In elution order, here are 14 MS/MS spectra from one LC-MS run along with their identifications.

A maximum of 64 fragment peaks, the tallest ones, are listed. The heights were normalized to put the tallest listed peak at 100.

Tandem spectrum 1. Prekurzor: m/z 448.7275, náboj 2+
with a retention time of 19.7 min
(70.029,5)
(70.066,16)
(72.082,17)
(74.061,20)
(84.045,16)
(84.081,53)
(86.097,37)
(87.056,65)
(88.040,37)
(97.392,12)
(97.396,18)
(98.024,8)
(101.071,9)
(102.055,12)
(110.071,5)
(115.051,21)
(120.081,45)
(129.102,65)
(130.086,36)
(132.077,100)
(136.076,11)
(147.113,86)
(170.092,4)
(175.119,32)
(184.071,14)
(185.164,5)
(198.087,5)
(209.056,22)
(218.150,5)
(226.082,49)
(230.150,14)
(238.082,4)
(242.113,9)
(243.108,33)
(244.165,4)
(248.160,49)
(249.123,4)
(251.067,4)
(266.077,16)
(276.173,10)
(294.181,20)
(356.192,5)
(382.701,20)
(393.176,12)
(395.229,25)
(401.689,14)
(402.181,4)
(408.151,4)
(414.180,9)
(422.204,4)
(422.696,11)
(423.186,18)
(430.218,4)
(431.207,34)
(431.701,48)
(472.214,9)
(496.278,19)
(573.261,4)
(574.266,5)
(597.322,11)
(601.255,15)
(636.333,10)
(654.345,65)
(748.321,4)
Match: NQGTTFTK (99%)
Monoisotopic mass: 895.4399 Da
Bond coverage: 6 of 7
Order taken from the database: N1-Q2
Peak identities:
ion	m/z
y1	147.113
y2	248.160
y3	395.229
y4	496.278
y5	597.322
y6	654.345
b2	243.108
y1-H2O	129.102
y1-NH3	130.086
y2-H2O	230.150
y6-H2O	636.333
y7-H2O^2+	382.701
b2-NH3	226.082
a1	87.056
imm T	74.061
imm Q-NH3	84.045
imm K-NH3	84.081
imm Q	101.071
imm F	120.081

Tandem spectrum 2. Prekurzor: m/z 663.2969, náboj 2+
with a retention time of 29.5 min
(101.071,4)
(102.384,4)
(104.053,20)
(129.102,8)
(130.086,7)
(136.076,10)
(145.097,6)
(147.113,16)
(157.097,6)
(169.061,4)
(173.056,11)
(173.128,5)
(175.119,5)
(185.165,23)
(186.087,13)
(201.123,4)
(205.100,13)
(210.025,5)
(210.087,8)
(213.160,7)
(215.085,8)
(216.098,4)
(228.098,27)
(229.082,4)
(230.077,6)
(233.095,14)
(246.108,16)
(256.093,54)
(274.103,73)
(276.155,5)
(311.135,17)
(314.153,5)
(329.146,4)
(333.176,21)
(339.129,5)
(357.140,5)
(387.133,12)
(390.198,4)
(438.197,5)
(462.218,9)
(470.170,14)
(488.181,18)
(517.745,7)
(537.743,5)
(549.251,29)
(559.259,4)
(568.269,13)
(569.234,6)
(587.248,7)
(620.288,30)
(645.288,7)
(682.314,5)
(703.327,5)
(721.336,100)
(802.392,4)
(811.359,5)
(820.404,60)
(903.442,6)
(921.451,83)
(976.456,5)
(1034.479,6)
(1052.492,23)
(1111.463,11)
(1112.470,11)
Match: DGTMTVTASEGEK (99%)
Monoisotopic mass: 1324.5817 Da
Bond coverage: 11 of 12
Order taken from the database: D1-G2
Peak identities:
ion	m/z
y1	147.113
y2	276.155
y3	333.176
y4	462.218
y5	549.251
y6	620.288
y7	721.336
y8	820.404
y9	921.451
y10	1052.492
b2	173.056
b3	274.103
y1-H2O	129.102
y1-NH3	130.086
y7-H2O	703.327
y8-H2O	802.392
y9-H2O	903.442
y10-H2O	1034.479
y10-H2O^2+	517.745
y11-H2O^2+	568.269
b3-H2O	256.093
b4-H2O	387.133
b5-H2O	488.181
b6-H2O	587.248
a3	246.108
int. TV-CO	173.128
int. TV	201.123
int. TM-CO	205.100
int. TM-H2O	215.085
int. TM	233.095
imm M	104.053

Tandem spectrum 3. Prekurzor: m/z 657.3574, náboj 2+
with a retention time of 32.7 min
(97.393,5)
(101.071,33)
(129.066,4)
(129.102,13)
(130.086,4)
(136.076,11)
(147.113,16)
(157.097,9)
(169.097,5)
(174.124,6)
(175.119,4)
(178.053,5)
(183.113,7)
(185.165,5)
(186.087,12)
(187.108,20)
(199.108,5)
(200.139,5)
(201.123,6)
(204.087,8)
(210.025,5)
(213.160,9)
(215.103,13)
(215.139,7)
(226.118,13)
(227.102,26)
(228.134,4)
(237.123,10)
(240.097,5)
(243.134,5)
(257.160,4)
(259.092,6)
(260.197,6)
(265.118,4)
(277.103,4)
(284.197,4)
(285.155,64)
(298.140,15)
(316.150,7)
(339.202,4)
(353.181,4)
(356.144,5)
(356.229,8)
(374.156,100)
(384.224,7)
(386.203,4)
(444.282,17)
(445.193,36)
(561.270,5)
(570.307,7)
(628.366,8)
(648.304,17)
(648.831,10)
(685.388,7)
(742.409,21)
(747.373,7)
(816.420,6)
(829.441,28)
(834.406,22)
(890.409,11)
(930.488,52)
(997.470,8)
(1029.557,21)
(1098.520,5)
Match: VGQVTSGGPSPSLK (99%)
Monoisotopic mass: 1312.6987 Da
Bond coverage: 10 of 13
Order taken from the database: V1-G2, P9-S10, P11-S12
Peak identities:
ion	m/z
y1	147.113
y2	260.197
y4	444.282
y6	628.366
y7	685.388
y8	742.409
y9	829.441
y10	930.488
y11	1029.557
b2	157.097
b3	285.155
b4	384.224
y1-NH3	130.086
y12-H2O^2+	570.307
a2	129.102
a3	257.160
a4	356.229
int. GQVT	386.203
imm Q	101.071
Another precursor seems to contribute: DVTYSVSSNAGGR [z=2] - y1 175.119, b2 215.103, b3 316.150, y6 561.270, y7 648.304, y8 747.373, y9 834.406, y10 997.470, y11 1098.520

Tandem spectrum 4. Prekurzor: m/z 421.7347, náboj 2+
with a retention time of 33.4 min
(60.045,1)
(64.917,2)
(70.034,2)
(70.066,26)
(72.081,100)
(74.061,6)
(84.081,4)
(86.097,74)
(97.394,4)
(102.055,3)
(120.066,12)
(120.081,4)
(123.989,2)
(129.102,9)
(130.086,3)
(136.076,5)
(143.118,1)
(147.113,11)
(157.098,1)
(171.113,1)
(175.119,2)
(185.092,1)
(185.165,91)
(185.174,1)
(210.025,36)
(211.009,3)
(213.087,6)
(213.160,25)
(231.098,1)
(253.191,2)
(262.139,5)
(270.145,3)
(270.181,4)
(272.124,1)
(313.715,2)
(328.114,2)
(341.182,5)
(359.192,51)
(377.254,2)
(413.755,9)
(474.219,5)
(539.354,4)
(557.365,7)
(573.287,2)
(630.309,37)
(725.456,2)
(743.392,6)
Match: VLGVDPDK (99%)
Monoisotopic mass: 841.4545 Da
Bond coverage: 7 of 7
Order taken from the database: none
Peak identities:
ion	m/z
y1	147.113
y2	262.139
y3	359.192
y4	474.219
y5	573.287
y6	630.309
y7	743.392
b2	213.160
b3	270.181
y1-H2O	129.102
y1-NH3	130.086
y3-H2O	341.182
a2	185.165
int. LG-CO	143.118
int. GV	157.098
int. LG	171.113
int. DP-CO	185.092
int. DP	213.087
int. GVD	272.124
int. DPD	328.114
imm P	70.066
imm V	72.081
imm K-NH3	84.081
imm L/I	86.097

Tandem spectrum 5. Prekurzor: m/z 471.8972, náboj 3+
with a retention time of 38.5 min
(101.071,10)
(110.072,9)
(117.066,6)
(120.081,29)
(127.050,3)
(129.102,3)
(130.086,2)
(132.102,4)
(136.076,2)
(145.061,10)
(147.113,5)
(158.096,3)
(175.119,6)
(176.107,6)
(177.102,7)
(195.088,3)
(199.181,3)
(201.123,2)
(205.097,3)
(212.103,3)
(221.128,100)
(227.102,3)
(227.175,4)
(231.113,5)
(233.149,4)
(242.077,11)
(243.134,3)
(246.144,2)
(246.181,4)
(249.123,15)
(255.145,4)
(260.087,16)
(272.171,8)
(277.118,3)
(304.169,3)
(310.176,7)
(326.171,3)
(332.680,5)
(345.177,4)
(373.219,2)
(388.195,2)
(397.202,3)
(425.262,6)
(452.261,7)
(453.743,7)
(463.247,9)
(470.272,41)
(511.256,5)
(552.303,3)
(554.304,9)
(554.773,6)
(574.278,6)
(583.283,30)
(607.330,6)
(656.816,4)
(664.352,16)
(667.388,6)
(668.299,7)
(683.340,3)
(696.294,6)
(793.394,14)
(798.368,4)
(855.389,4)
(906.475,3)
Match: TFGSDLEGHPTPR (99%)
Monoisotopic mass: 1412.6684 Da
Bond coverage: 12 of 12
Order taken from the database: none
Peak identities:
ion	m/z
y1	175.119
y2	272.171
y3	373.219
y4	470.272
y5	607.330
y5^2+	304.169
y6	664.352
y6^2+	332.680
y7	793.394
y7^2+	397.202
y8	906.475
y8^2+	453.743
y9^2+	511.256
y10^2+	554.773
y11^2+	583.283
y12^2+	656.816
b2	249.123
y2-NH3	255.145
y4-H2O	452.261
y7-H2O^2+	388.195
y11-H2O^2+	574.278
b2-H2O	231.113
a2	221.128
int. GS-CO	117.066
int. GS-H2O	127.050
int. GS	145.061
int. FG-CO	177.102
int. GH	195.088
int. FG	205.097
int. GSD-H2O	242.077
int. LE	243.134
int. GSD	260.087
imm H	110.072
imm F	120.081

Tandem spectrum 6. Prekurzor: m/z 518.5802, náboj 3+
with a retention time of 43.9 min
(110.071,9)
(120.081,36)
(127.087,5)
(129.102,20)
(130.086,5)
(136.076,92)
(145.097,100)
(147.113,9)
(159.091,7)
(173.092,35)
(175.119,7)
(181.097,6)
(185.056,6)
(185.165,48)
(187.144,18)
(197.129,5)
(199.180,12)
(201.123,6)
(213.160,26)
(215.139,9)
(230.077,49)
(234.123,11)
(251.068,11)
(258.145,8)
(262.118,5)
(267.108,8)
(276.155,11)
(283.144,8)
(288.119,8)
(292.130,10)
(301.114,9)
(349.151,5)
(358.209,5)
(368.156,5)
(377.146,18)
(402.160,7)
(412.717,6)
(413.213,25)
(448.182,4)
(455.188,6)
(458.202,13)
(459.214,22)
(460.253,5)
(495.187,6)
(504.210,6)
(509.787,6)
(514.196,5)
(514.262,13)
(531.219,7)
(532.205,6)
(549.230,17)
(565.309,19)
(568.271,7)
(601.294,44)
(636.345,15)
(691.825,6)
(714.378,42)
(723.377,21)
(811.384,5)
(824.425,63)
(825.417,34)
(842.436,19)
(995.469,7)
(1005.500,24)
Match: TADNFYQLSTHEK (99%)
Monoisotopic mass: 1552.7158 Da
Bond coverage: 11 of 12
Order taken from the database: T1-A2
Peak identities:
ion	m/z
y1	147.113
y2	276.155
y3	413.213
y4	514.262
y5	601.294
y6	714.378
y7	842.436
y8	1005.500
b2	173.092
b3	288.119
b4	402.160
b5	549.230
y1-H2O	129.102
y1-NH3	130.086
y2-H2O	258.145
y7-H2O	824.425
y7-NH3	825.417
y7-H2O^2+	412.717
y9-NH3^2+	568.271
b5-H2O	531.219
b5-NH3	532.205
a2	145.097
int. LS	201.123
int. DN	230.077
int. NF-CO	234.123
int. NF	262.118
int. HE	267.108
int. YQ	292.130
int. ADN	301.114
int. THE	368.156
int. DNF	377.146
int. ADNF	448.182
int. STHE	455.188
imm H	110.071
imm F	120.081
imm Y	136.076

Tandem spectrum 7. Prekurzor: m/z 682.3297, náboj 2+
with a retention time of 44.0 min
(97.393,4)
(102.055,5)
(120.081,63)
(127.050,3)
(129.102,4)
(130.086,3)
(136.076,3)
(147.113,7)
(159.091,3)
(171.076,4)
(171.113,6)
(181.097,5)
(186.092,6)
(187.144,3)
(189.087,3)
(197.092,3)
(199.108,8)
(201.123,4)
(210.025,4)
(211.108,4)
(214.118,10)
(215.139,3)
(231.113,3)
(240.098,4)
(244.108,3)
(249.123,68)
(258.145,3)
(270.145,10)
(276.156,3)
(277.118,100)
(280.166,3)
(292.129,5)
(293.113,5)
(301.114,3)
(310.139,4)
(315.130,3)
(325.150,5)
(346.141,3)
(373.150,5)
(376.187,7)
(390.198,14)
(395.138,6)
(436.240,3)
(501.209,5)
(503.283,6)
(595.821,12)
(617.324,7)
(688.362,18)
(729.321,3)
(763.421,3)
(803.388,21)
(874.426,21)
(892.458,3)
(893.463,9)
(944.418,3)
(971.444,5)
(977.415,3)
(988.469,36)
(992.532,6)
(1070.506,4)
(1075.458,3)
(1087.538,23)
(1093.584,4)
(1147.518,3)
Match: FEVNADANLNEK (99%)
Monoisotopic mass: 1362.6416 Da
Bond coverage: 10 of 11
Order taken from the database: F1-E2
Peak identities:
ion	m/z
y1	147.113
y2	276.156
y3	390.198
y4	503.283
y5	617.324
y6	688.362
y7	803.388
y8	874.426
y9	988.469
y10	1087.538
b2	277.118
b3	376.187
y1-H2O	129.102
y1-NH3	130.086
y2-H2O	258.145
y9-NH3	971.444
b7-H2O	729.321
a2	249.123
int. VN	214.118
int. NAD	301.114
imm E	102.055
imm F	120.081

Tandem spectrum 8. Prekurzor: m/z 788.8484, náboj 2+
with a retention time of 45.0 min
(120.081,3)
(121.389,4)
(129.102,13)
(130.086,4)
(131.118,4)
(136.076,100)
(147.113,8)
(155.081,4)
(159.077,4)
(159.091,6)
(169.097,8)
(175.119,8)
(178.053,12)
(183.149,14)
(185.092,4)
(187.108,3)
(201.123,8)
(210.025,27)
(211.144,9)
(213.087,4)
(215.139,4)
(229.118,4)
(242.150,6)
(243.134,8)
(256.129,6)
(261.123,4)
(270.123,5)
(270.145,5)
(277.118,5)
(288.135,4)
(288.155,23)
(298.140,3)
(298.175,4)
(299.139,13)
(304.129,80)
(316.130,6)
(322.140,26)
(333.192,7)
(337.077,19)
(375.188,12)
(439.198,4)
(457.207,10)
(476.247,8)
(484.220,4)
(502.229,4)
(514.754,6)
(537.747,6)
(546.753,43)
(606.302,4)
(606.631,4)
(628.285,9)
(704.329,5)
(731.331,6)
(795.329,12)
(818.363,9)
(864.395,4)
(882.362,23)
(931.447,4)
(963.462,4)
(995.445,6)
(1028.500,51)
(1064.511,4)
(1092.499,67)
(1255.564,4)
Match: GTYYPLSGM[Oxidation]DEATR (99%)
Monoisotopic mass: 1575.6875 Da
Bond coverage: 8 of 13
Order taken from the database: G1-T2, G8-D10, E11-T13
Peak identities:
ion	m/z
y1	175.119
y4	476.247
y7	795.329
y8	882.362
y9	995.445
y10	1092.499
y10^2+	546.753
y11	1255.564
y11^2+	628.285
b2	159.077
b3	322.140
y7-CH4SO	731.331
y8-CH4SO	818.363
y9-CH4SO	931.447
y10-CH4SO	1028.500
y10-CH4SO^2+	514.754
y10-H2O^2+	537.747
b3-H2O	304.129
int. PL-CO	183.149
int. LS	201.123
int. PL	211.144
int. YP	261.123
int. PLS	298.175
int. PLSGM[Oxidation]	502.229
imm Y	136.076

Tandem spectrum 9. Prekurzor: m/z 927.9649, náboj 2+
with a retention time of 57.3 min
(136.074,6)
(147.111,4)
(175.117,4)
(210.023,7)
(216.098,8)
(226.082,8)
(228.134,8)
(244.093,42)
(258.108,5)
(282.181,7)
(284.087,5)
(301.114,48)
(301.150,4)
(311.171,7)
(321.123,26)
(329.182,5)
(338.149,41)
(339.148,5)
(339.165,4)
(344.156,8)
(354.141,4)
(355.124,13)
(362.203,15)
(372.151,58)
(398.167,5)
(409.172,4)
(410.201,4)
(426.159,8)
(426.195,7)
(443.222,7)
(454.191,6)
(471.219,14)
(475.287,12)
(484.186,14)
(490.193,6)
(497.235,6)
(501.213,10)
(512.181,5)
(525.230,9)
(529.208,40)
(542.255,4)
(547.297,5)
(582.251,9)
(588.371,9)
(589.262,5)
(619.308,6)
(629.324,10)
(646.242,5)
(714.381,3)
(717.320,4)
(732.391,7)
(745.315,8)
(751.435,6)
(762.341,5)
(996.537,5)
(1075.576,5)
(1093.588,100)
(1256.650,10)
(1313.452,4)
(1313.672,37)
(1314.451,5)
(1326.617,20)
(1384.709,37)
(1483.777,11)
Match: NEGAVAGYPGSTYLLSQK (99%)
Monoisotopic mass: 1853.9159 Da
Bond coverage: 13 of 17
Order taken from the database: N1-E2, G10-T12, S16-Q17
Peak identities:
ion	m/z
y1	147.111
y3	362.203
y4	475.287
y5	588.371
y6	751.435
y9	996.537
y10	1093.588
y10^2+	547.297
y11	1256.650
y12	1313.672
y13	1384.709
y14	1483.777
b2	244.093
b3	301.114
b4	372.151
b5	471.219
b6	542.255
b8	762.341
y10-H2O	1075.576
b2-H2O	226.082
b3-NH3	284.087
b4-H2O	354.141
b4-NH3	355.124
b5-NH3	454.191
b6-NH3	525.230
b7-NH3	582.251
b8-NH3	745.315
a2	216.098
a4	344.156
a5	443.222
int. GAV	228.134
int. EGA	258.108
int. LSQ-H2O	311.171
int. LSQ	329.182
int. GSTY	409.172
int. PGSTYL	619.308
imm Y	136.074

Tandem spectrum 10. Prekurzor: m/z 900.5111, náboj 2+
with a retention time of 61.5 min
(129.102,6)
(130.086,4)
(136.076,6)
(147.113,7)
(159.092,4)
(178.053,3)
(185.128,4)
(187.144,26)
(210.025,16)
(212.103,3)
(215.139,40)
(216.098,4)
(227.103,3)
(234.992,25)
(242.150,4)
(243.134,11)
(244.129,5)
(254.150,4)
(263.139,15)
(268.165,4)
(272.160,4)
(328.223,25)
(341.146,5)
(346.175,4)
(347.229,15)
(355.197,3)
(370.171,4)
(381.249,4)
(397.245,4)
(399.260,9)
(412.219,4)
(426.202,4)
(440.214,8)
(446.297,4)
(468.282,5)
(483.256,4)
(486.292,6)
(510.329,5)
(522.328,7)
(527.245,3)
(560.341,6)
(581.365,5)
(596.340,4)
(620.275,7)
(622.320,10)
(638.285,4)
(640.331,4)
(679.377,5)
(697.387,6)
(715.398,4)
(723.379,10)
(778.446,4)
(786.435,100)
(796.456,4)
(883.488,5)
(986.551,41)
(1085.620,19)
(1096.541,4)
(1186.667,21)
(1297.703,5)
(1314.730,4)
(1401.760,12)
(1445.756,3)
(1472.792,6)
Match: TILASQTVSIPENVSIK (99%)
Monoisotopic mass: 1799.0040 Da
Bond coverage: 12 of 16
Order taken from the database: T1-I2, S9-I10, P11-E12, S15-I16
Peak identities:
ion	m/z
y1	147.113
y3	347.229
y4	446.297
y5	560.341
y7	786.435
y9	986.551
y10	1085.620
y11	1186.667
y12	1314.730
y13	1401.760
y14	1472.792
b2	215.139
b3	328.223
b4	399.260
b5	486.292
b7	715.398
y1-H2O	129.102
y1-NH3	130.086
y12-NH3	1297.703
b4-H2O	381.249
b5-H2O	468.282
b6-H2O	596.340
b7-H2O	697.387
b8-H2O	796.456
b9-H2O	883.488
a2	187.144
int. LA	185.128
int. SQ	216.098
int. PE	227.103
int. LAS-H2O	254.150
int. LAS	272.160
int. PEN	341.146
int. VSIP	397.245
int. PENV	440.214
int. PENVS	527.245
int. PENVSI	640.331

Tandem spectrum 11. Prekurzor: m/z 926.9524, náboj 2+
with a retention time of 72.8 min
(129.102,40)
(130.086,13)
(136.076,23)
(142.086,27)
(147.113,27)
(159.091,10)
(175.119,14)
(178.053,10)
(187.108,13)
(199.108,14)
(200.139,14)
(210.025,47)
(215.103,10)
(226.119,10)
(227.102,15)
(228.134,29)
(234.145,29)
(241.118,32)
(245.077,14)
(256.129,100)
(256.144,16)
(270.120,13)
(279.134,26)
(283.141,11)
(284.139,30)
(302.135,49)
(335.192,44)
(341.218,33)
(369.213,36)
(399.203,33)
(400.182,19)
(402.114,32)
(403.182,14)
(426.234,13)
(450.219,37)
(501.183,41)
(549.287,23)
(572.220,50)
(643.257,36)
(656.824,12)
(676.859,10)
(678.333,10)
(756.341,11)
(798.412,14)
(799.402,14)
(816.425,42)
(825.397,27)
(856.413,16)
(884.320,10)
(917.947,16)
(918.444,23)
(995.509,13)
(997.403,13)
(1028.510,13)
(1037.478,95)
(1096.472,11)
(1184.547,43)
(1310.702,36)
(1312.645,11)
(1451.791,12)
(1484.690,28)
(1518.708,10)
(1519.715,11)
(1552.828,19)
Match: [Acetyl]-VNLGDKFPDFEVDTSK (99%)
Monoisotopic mass: 1851.8891 Da
Bond coverage: 14 of 15
Order taken from the database: P8-D9
Peak identities:
ion	m/z
y1	147.113
y2	234.145
y3	335.192
y4	450.219
y5	549.287
y6	678.333
y7	825.397
y9	1037.478
y10	1184.547
y11	1312.645
y11^2+	656.824
y13	1484.690
y15^2+	856.413
b1	142.086
b2	256.129
b3	369.213
b4	426.234
b7	816.425
b9	1028.510
b13	1518.708
y1-H2O	129.102
y1-NH3	130.086
b7-H2O	798.412
a2	228.134
a3	341.218
precursor-H2O^2+	917.947
precursor-NH3^2+	918.444
int. VD-CO	187.108
int. VD	215.103
int. NLGD	400.182
int. VDTS	403.182
b13 iso1	1519.715

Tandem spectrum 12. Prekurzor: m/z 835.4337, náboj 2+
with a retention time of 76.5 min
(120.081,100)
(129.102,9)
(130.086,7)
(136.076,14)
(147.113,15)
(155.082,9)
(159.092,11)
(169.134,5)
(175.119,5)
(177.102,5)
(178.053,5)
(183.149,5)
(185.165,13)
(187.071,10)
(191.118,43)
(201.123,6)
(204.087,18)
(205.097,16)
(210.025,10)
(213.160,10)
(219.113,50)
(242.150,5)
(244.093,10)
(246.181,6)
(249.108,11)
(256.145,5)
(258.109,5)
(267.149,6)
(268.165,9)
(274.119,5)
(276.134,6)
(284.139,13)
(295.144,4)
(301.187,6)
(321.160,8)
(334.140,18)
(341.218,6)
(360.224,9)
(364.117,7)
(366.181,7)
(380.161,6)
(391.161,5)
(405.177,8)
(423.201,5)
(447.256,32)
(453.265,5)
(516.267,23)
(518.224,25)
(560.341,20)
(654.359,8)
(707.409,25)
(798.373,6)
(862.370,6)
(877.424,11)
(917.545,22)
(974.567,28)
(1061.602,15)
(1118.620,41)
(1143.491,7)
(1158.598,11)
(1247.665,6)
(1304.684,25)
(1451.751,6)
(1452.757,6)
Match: AFFGEGSGPIFLSNVK (99%)
Monoisotopic mass: 1668.8512 Da
Bond coverage: 13 of 15
Order taken from the database: A1-F2, P9-I10
Peak identities:
ion	m/z
y1	147.113
y2	246.181
y3	360.224
y4	447.256
y5	560.341
y6	707.409
y8	917.545
y9	974.567
y10	1061.602
y11	1118.620
y12	1247.665
y13	1304.684
y14	1451.751
b2	219.113
b3	366.181
b4	423.201
y1-H2O	129.102
y1-NH3	130.086
a2	191.118
int. GP	155.082
int. FG-CO	177.102
int. GE	187.071
int. LS	201.123
int. FG	205.097
int. GEG	244.093
int. FF-CO	267.149
int. GPI	268.165
int. FF	295.144
int. FGE	334.140
int. FGEG	391.161
imm F	120.081
y14 iso1	1452.757

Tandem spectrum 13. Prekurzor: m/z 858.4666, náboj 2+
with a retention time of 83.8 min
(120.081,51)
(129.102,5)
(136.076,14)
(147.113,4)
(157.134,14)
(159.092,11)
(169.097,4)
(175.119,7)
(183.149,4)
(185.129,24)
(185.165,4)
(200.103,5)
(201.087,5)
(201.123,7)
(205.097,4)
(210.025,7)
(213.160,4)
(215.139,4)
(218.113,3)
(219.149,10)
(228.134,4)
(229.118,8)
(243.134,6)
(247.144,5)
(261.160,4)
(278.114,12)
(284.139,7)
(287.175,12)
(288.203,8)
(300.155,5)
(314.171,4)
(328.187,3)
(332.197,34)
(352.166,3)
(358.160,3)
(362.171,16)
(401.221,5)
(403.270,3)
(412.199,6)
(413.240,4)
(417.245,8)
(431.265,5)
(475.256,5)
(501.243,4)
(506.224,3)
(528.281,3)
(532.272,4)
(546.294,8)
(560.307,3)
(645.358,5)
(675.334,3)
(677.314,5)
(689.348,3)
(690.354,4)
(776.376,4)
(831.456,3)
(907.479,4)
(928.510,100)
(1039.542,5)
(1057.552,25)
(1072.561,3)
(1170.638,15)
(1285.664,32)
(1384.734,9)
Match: ALFVDLEPSVIDEIR (99%)
Monoisotopic mass: 1714.9142 Da
Bond coverage: 12 of 14
Order taken from the database: A1-L2, S9-V10
Peak identities:
ion	m/z
y1	175.119
y2	288.203
y3	417.245
y4	532.272
y5	645.358
y7	831.456
y8	928.510
y9	1057.552
y10	1170.638
y11	1285.664
y12	1384.734
b2	185.129
b3	332.197
b4	431.265
b5	546.294
y9-H2O	1039.542
b5-H2O	528.281
a2	157.134
a4	403.270
int. VI-CO	185.165
int. DL-CO	201.123
int. VI	213.160
int. LE-CO	215.139
int. FV-CO	219.149
int. DL	229.118
int. LE	243.134
int. FV	247.144
int. LF	261.160
int. VDL	328.187
int. DLE	358.160
int. FVD	362.171
int. LFVD	475.256
imm F	120.081

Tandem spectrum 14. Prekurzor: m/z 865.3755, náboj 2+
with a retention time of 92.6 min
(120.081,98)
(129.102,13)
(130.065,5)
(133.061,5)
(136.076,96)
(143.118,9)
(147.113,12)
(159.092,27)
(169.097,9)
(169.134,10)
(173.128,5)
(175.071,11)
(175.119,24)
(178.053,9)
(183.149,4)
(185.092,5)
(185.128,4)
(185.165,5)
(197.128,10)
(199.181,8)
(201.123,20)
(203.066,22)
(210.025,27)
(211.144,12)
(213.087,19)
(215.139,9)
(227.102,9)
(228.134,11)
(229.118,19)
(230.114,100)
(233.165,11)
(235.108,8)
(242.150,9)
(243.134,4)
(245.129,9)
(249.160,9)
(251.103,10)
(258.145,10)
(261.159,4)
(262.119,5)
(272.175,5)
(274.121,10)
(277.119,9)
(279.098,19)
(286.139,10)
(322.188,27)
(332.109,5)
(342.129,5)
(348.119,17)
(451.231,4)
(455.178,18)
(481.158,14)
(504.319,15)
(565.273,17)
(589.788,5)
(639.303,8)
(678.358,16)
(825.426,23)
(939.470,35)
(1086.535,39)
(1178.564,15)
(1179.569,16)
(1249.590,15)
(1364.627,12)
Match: DSYDYFNFLNEFR (99%)
Monoisotopic mass: 1728.7420 Da
Bond coverage: 11 of 12
Order taken from the database: D1-S2
Peak identities:
ion	m/z
y1	175.119
y2	322.188
y3	451.231
y4	565.273
y5	678.358
y6	825.426
y7	939.470
y8	1086.535
y9	1249.590
y10	1364.627
b2	203.066
b4	481.158
b3-H2O	348.119
a2	175.071
int. LN	228.134
int. FL-CO	233.165
int. SY	251.103
int. FL	261.159
int. FN	262.119
int. EF	277.119
int. YD	279.098
imm F	120.081
imm Y	136.076

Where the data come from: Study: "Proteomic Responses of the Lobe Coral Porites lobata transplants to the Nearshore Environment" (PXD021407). Taxon: Porites lobata. Enzyme: trypsin. Spectra were recorded on Q Exactive using HCD fragmentation.